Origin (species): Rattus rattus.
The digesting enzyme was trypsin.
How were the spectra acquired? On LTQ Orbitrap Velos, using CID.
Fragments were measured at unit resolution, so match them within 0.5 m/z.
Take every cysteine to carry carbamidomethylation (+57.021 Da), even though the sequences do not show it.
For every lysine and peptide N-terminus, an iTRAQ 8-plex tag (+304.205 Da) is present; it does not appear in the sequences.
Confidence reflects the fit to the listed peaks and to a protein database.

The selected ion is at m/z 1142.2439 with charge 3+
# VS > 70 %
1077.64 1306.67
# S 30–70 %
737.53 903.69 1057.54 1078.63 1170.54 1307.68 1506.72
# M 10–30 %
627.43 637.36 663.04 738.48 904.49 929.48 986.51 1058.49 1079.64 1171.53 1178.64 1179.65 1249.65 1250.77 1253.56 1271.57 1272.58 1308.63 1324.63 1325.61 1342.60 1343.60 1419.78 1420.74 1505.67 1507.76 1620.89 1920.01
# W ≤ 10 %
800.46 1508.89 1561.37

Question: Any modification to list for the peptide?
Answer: Nope.

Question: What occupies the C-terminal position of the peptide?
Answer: Arginine, symbol R.

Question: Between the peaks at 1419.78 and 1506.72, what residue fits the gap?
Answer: Observed 86.94, residue mass 87.03, matched to serine (S).

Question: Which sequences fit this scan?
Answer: CGDYEGALTAYTQALSLGATPQDQAILHR
How sure: near certain, 99%

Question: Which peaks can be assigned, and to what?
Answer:
737.53	y6
1178.64	y10
1249.65	y11
1306.67	y12
1419.78	y13
1506.72	y14
1920.01	y18
637.36	b3
800.46	b4
929.48	b5
986.51	b6
1057.54	b7
1170.54	b8
1271.57	b9
1342.60	b10
1505.67	b11
903.69	b14^2
1253.56	b9-18
1324.63	b10-18
1077.64	y9 or y20^2
738.48	y6+i
1058.49	b7+i
1171.53	b8+i
1179.65	y10+i
1250.77	y11+i
1272.58	b9+i
1307.68	y12+i
1325.61	b10-18+i
1343.60	b10+i
1420.74	y13+i
1507.76	y14+i

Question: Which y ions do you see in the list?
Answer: y6, y10, y11, y12, y13, y14 and y18.

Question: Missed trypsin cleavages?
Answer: None.